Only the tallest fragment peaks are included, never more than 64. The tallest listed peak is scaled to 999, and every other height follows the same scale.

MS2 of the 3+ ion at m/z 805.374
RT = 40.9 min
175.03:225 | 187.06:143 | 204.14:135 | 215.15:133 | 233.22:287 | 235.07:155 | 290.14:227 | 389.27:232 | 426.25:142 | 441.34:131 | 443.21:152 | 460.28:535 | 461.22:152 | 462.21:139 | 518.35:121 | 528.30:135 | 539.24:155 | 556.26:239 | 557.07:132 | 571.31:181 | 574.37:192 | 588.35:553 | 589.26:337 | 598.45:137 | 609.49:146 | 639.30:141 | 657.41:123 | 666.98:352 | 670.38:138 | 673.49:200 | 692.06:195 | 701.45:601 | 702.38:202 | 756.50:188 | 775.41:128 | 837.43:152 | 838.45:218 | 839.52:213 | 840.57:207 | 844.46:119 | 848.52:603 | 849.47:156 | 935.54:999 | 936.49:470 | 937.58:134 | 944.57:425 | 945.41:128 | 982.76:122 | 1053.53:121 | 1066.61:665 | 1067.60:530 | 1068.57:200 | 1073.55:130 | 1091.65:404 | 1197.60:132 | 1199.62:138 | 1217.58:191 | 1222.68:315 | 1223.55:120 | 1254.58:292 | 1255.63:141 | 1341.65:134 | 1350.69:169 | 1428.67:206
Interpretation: AANEGLTSGGQSSGMMSFLQGLDR (firm)
Explained intensity: 56%; Backbone bonds with an ion: 15 of 23; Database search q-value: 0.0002; Observed mass: 2413.100 Da; Stretches of unproven order: A1-G5, S8-Q11, G21-L22
Peak assignments:
935.54  y8
1066.61  y9
848.52  y7
701.45  y6
588.35  y5
460.28  y4
1067.60  y9 iso1
936.49  y8 iso1
1254.58  y11
556.26  b6
290.14  y2
175.03  y1
1428.67  y13
702.38  y6 iso1
1217.58  b14
571.31  y5-NH3
849.47  y7 iso1
539.24  b6-NH3
443.21  b5
461.22  y4 iso1
609.49  b14^2+
426.25  b5-NH3
639.30  b7-H2O
1255.63  y11 iso1
528.30  a6 or b12-H2O^2+
1341.65  y12
1197.60  y10
1073.55  b12
657.41  b7

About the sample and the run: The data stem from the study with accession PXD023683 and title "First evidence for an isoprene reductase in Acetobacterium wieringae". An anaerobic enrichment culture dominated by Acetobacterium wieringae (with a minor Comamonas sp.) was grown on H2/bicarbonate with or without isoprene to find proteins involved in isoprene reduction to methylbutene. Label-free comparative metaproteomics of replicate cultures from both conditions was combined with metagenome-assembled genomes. Experimental condition: organism: enrichment culture (Acetobacterium wieringae and Comamonas sp.); material: cells; medium: H2/bicarbonate minimal medium; treatment: isoprene; time: 10 days. Peptides were generated by digestion with trypsin. Acquisition details: instrument Orbitrap Fusion Lumos, fragmentation HCD. Expect fragment mass errors of up to 0.5 m/z.